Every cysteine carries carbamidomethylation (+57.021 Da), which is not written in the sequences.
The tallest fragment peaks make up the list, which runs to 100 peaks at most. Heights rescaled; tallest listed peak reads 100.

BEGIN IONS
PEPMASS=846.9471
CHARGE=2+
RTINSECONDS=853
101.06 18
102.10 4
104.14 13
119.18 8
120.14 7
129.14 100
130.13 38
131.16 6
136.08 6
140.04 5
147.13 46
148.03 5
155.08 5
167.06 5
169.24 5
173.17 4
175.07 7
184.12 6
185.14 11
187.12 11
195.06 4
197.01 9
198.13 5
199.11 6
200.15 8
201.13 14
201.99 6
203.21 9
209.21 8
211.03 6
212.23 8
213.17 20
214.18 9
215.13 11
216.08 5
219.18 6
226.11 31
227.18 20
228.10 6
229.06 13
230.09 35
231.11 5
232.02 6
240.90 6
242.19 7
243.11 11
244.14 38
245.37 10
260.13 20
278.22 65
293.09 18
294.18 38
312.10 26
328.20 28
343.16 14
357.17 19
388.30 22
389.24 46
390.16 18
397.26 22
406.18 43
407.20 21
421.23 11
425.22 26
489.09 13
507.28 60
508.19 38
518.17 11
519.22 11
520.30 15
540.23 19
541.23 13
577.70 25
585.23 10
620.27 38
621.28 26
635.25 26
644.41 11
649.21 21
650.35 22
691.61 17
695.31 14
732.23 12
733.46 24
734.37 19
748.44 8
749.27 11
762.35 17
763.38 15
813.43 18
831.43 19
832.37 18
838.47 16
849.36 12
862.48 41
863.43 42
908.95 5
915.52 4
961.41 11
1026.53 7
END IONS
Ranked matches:
#1 [-17.0265]-QTVLDKYELLTQMK (99%)
Formula: C76H125N17O24S | Theoretical neutral mass: 1691.8804 Da | Precursor error: -0.4 ppm | Share of listed intensity explained: 44% | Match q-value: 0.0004 | Residues whose order the peaks leave open: Q1-T2, K6-Y7
Ion assignments:
| m/z | ion |
|---|---|
| 104.14 | imm M |
| 129.14 | y1-H2O |
| 136.08 | imm Y |
| 147.13 | y1 |
| 185.14 | a2 |
| 195.06 | b2-H2O |
| 213.17 | b2 |
| 260.13 | y2-H2O |
| 278.22 | y2 |
| 294.18 | b3-H2O |
| 312.10 | b3 |
| 388.30 | y3-H2O |
| 389.24 | y3-NH3 |
| 397.26 | a4 |
| 406.18 | y3 |
| 425.22 | b4 |
| 507.28 | y4 |
| 540.23 | b5 |
| 620.27 | y5 |
| 650.35 | b6-H2O |
| 691.61 | y11^2+ |
| 733.46 | y6 |
| 813.43 | b7-H2O |
| 831.43 | b7 |
| 862.48 | y7 |

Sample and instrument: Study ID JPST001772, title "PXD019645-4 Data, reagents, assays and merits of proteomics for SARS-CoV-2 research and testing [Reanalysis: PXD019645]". Protease: trypsin. The mass spectrometer used for acquisition was Orbitrap Fusion Lumos. Fragment m/z values are accurate only to about 0.5.